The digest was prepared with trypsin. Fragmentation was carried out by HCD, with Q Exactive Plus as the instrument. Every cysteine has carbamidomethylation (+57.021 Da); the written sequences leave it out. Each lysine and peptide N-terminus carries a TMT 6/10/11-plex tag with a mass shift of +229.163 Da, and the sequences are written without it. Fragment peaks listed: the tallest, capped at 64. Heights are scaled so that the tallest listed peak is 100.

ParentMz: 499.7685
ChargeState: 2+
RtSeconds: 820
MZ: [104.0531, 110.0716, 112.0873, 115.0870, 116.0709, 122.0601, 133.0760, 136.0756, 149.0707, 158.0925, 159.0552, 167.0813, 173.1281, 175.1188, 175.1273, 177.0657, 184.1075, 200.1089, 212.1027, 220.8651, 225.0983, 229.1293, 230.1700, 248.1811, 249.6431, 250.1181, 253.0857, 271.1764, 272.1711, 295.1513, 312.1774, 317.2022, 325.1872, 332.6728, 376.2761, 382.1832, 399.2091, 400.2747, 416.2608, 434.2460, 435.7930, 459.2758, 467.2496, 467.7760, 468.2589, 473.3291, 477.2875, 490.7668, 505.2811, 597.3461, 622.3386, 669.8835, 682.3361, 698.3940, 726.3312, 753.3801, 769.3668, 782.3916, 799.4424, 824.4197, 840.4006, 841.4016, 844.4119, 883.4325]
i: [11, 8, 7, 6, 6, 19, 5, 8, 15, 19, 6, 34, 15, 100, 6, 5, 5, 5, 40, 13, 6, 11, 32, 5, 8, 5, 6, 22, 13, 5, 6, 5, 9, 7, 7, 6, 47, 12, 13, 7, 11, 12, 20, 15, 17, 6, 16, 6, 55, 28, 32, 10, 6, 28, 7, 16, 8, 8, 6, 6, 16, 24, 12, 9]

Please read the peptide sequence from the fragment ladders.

Precursor neutral mass is 997.522 Da (m/z 499.7685, charge state 2+).

b series from the N-terminal end, starting value H+ (1.007):
b1 317.2022: +316.1949 = S with the terminal +229.16
b3 459.2758: +142.0736 = possibly A + A
b4 622.3386: +163.0628 = Y
b5 753.3801: +131.0415 = M
b6 824.4197: +71.0396 = A
From the last b ion up to MH+ less water: 156.10 = R

These singly charged ions give only part of the sequence: S[142.0736]YMAR.

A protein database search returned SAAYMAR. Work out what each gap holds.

142.0736 = AA (calculated 142.074)
The peptide's calculated mass is 997.522 Da.

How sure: highly likely, 95%
Fragment ions: imm M 104.0531, imm R-17 112.0873, imm Y 136.0756, y1-17 158.0925, y1 175.1188, y2-17 229.1293, intact tag 230.1700, b1 317.2022, b3 459.2758, parent-18^2+ 490.7668, b4 622.3386, y6 682.3361, b5 753.3801, b6 824.4197